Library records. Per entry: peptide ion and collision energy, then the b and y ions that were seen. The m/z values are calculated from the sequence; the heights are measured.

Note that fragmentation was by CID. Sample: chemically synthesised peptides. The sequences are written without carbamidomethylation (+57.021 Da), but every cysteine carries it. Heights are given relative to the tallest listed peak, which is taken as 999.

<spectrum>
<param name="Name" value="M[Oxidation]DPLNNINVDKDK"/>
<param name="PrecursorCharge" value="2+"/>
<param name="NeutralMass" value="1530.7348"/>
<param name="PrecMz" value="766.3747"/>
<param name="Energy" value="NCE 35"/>
<x>262.140 390.235 505.262 530.275 587.249 604.330 635.344 692.857 701.292 718.373 814.376 831.457 928.419 945.500 1027.488 1059.543 1142.515 1269.680 1270.610 1385.637</x>
<int>10 30 40 10 20 20 999 20 20 50 30 20 20 40 20 50 30 50 30 20</int>
<ion>"y2" "y3" "y4" "y9^2" "b5" "y5" "y11^2" "y12^2" "b6" "y6" "b7" "y7" "b8" "y8" "b9" "y9" "b10" "y11" "b11" "b12"</ion>
</spectrum>

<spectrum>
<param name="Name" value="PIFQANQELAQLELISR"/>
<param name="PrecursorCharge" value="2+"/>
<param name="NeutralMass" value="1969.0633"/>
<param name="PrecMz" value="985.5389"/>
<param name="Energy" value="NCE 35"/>
<x>358.213 375.235 486.271 488.319 557.308 617.362 650.367 671.351 707.388 730.446 742.907 799.410 806.936 858.504 880.471 928.452 929.541 937.013 1041.536 1042.625 1112.573 1171.668 1240.632 1299.727 1353.716 1413.770 1482.759 1484.807 1595.843 1612.865 1708.927 1759.934 1795.959</x>
<int>60 190 150 380 200 450 20 140 10 500 20 300 30 629 420 220 999 30 260 739 240 549 220 310 240 509 220 450 210 160 190 60 30</int>
<ion>"b3" "y3" "b4" "y4" "b5" "y5" "y11^2" "b6" "y12^2" "y6" "y13^2" "b7" "y14^2" "y7" "y15^2" "b8" "y8" "y16^2" "b9" "y9" "b10" "y10" "b11" "y11" "b12" "y12" "b13" "y13" "b14" "y14" "b15" "y15" "b16"</ion>
</spectrum>

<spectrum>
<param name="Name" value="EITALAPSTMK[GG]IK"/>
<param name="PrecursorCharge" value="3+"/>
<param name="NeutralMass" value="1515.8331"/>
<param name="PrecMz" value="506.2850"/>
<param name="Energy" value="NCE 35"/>
<x>243.134 459.758 495.276 551.818 587.337 599.340 633.375 637.860 918.508</x>
<int>20 310 999 300 240 20 20 280 10</int>
<ion>"b2" "y7^2" "y8^2" "y9^2" "y10^2" "b6" "y4" "y11^2" "y7"</ion>
</spectrum>

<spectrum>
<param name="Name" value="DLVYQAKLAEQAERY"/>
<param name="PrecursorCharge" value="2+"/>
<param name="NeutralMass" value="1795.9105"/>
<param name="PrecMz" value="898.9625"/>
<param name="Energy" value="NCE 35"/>
<x>328.187 338.182 433.704 466.266 467.225 491.250 538.262 554.293 566.306 589.812 619.309 630.335 653.841 665.854 666.321 690.346 730.375 735.373 784.907 795.363 808.426 818.441 841.449 866.400 931.525 979.484 1002.562 1107.579 1131.604 1178.616 1259.663 1306.675 1330.700 1459.743 1469.738 1568.807</x>
<int>110 70 20 20 50 60 90 40 10 40 60 10 80 20 230 120 80 719 330 420 619 150 270 999 220 709 100 400 120 480 30 170 10 30 120 10</int>
<ion>"b3" "y2" "y7^2" "b8^2" "y3" "b4" "y4" "y9^2" "b10^2" "y10^2" "b5" "b11^2" "y11^2" "b12^2" "y5" "b6" "b13^2" "y12^2" "y13^2" "y6" "b14^2" "b7" "y14^2" "y7" "b8" "y8" "b9" "y9" "b10" "y10" "b11" "y11" "b12" "b13" "y12" "y13"</ion>
</spectrum>

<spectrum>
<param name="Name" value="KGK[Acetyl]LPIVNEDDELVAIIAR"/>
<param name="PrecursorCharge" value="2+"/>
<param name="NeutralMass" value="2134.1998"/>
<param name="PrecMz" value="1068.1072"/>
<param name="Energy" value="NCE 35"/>
<x>356.229 359.240 469.313 472.324 543.361 566.366 626.333 642.430 679.450 728.886 747.396 755.514 778.519 785.428 796.930 832.449 833.954 884.556 888.991 890.496 892.561 945.533 975.549 999.583 1004.060 1021.604 1114.610 1136.631 1243.653 1251.658 1357.696 1380.701 1456.764 1493.785 1569.848 1592.853 1663.890 1666.901 1776.974 1779.985 1890.058 1961.095</x>
<int>20 40 230 30 90 30 10 40 40 10 20 70 120 20 20 30 120 230 50 80 30 10 20 210 120 60 110 100 100 150 380 30 250 50 60 90 30 999 70 90 20 30</int>
<ion>"b3" "y3" "b4" "y4" "y5" "b5" "b11^2" "y6" "b6" "y13^2" "b13^2" "y7" "b7" "y14^2" "b14^2" "b15^2" "y15^2" "y8" "b16^2" "y16^2" "b8" "b17^2" "y17^2" "y9" "y18^2" "b9" "y10" "b10" "y11" "b11" "y12" "b12" "y13" "b13" "y14" "b14" "b15" "y15" "b16" "y16" "b17" "b18"</ion>
</spectrum>

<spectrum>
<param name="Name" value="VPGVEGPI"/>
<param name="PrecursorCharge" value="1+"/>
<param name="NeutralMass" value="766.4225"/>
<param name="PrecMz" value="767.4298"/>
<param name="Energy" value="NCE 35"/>
<x>229.155 254.150 286.176 353.218 415.219 482.261 514.287 539.282 571.309 636.335 668.361</x>
<int>150 170 110 150 170 779 60 519 120 150 999</int>
<ion>"y2" "b3" "y3" "b4" "y4" "b5" "y5" "b6" "y6" "b7" "y7"</ion>
</spectrum>

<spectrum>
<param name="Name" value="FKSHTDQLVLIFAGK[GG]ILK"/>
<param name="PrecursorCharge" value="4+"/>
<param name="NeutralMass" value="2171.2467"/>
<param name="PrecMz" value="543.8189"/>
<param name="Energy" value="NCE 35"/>
<x>260.197 276.171 301.158 308.213 336.724 358.672 372.242 373.281 390.549 422.701 428.243 443.627 445.777 477.266 479.243 486.313 500.262 500.945 502.319 519.952 524.656 528.777 558.338 558.861 585.319 600.665 601.309 604.024 608.395 615.419 633.035 638.360 641.861 664.937 672.440 676.054 715.396 716.336 728.966 743.477 750.914 779.425 786.480 890.546 900.494 957.479 1003.630 1056.547 1169.631</x>
<int>60 20 10 10 50 60 180 70 10 10 60 10 390 80 60 20 20 90 70 50 70 200 10 30 999 20 30 10 30 60 190 90 839 40 559 80 599 150 40 370 100 40 20 200 50 120 20 20 10</int>
<ion>"y2" "b2" "b5^2" "y4^2" "y5^2" "b6^2" "y6^2" "y3" "b10^3" "b7^2" "b11^3" "y11^3" "y7^2" "b12^3" "b8^2" "y12^3" "b4" "b13^3" "y8^2" "b14^3" "y13^3" "b9^2" "y14^3" "y9^2" "b10^2" "b15^3" "b5" "y15^3" "y10^2" "y4" "y16^3" "b16^3" "b11^2" "y11^2" "y5" "b17^3" "b12^2" "b6" "y12^2" "y6" "b13^2" "b14^2" "y13^2" "y7" "b15^2" "b8" "y8" "b9" "b10"</ion>
</spectrum>